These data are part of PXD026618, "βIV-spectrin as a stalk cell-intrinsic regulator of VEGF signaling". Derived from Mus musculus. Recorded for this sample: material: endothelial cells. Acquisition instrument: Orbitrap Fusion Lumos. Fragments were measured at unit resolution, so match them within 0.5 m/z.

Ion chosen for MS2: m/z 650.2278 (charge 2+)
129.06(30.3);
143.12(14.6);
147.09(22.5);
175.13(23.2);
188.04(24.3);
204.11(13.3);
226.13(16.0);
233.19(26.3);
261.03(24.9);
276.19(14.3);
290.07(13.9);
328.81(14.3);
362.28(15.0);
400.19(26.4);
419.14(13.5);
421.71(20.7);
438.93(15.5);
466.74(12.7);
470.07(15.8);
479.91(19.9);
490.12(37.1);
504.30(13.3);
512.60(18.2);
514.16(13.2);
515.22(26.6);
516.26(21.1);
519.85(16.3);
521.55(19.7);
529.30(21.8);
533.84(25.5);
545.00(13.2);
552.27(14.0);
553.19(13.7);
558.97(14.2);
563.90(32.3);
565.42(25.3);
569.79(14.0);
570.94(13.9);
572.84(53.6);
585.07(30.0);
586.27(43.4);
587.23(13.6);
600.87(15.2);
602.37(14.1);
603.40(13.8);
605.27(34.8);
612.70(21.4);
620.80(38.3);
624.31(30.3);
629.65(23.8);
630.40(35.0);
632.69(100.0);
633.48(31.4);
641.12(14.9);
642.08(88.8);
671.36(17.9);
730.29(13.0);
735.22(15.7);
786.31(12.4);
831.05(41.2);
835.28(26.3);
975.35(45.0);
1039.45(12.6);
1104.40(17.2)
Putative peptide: MEGM[+15.9949]DDDAEDR
Probability correct: 99%
Mods: oxidation on M4 | Calculated monoisotopic mass: 1298.4391 Da | Mass error: +1.5 ppm | Explained intensity: 19% | Bonds covered: 6 of 10 | Species: Mus musculus | Measured neutral mass: 1298.441 Da
Labelled peaks:
| m/z | ion |
|---|---|
| 175.13 | y1 |
| 419.14 | y3 |
| 490.12 | y4 |
| 605.27 | y5 |
| 835.28 | y7 |
| 1039.45 | y9 |
| 261.03 | b2 |
| 290.07 | a3 or y2 |
| 641.12 | prec-H2O^2+ |
| 642.08 | prec-NH3^2+ |